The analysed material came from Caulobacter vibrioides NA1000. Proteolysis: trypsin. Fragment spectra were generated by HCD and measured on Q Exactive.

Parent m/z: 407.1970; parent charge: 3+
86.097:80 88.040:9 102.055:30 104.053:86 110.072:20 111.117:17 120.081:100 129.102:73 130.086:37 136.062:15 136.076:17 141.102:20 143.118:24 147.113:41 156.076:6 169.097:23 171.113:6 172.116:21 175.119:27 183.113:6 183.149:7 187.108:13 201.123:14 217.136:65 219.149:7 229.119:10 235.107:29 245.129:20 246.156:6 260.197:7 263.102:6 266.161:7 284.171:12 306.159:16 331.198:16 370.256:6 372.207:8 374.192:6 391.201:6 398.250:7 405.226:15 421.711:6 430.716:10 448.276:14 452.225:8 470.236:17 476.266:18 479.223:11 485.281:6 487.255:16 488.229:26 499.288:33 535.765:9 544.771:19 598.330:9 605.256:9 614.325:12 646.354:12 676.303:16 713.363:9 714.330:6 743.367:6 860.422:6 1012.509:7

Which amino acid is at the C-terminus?
K (lysine).

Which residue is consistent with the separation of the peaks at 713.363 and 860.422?
Gap: 147.059 | Match: phenylalanine (F) | Residue mass: 147.068

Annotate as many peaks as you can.
y1 +K at 147.113, y2 +H at 284.171, y4 +GE at 470.236, y5 +K at 598.330, y6 +D at 713.363, y7 +F at 860.422, y7 2+ at 430.716, y8 2+ +D at 488.229, y9 2+ +L at 544.771, b2 +ML at 245.129, y1-H2O at 129.102, y1-NH3 at 130.086, y2-H2O at 266.161, y4-H2O at 452.225, y7-H2O 2+ at 421.711, y8-H2O 2+ at 479.223, y9-H2O 2+ at 535.765, a2 at 217.136, int(LD-CO) at 201.123, int(LD) at 229.119, int(DF-CO) at 235.107, int(DF) at 263.102, Imm-L/I at 86.097, Imm-D at 88.040, Imm-E at 102.055, Imm-M at 104.053, Imm-H at 110.072, Imm-F at 120.081

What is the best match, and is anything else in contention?
MLDFDKGEHK (confidence 0.99)

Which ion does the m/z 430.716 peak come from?
That peak, m/z 430.716, is y7 2+: the last 7 residues (FDKGEHK), charge 2+.